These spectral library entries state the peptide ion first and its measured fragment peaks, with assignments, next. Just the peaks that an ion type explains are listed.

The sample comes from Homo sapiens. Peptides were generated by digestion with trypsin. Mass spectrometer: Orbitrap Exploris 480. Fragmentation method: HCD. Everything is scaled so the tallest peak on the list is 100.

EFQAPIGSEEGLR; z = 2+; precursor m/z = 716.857
120.081	14	immonium F
141.103	2	internal AP-CO
158.093	1	y1-NH3
169.096	2	internal AP
172.108	4	internal QA-CO
175.119	9	y1
183.149	9	internal PI-CO
200.103	5	internal QA
211.144	3	internal PI
249.124	10	a2
259.108	11	b2-H2O
276.134	8	internal FQ
277.117	3	b2
345.225	5	y3
347.172	1	internal FQA
377.182	1	a3
387.166	25	b3-H2O
405.177	11	b3
458.202	4	b4-H2O
474.268	4	y4
476.213	3	b4
479.253	10	y9++
514.773	1	y10++
569.796	2	y11-H2O++
603.304	2	y5
613.284	1	internal PIGSEE
690.343	4	y6
729.354	1	y7-H2O
747.363	26	y7
860.448	8	y8
939.492	4	y9-H2O
957.500	100	y9
1010.524	1	y10-H2O
1011.521	1	y10-H2O M+1
1028.537	27	y10
1139.566	3	y11-NH3
1156.598	6	y11
Confidence: 99%